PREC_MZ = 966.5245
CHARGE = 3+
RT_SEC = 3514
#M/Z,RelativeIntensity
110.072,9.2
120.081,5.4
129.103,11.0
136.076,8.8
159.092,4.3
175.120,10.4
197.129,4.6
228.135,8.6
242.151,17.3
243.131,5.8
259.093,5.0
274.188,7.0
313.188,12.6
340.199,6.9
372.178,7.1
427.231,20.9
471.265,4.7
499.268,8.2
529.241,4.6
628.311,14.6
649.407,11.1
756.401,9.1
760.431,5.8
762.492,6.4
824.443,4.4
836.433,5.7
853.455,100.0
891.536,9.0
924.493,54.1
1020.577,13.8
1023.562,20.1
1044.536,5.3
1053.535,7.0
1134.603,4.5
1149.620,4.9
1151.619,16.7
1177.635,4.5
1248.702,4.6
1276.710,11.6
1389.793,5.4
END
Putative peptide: none found
Observed mass: 2896.552 Da

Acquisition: Digestion was done with trypsin. Fragmentation = HCD.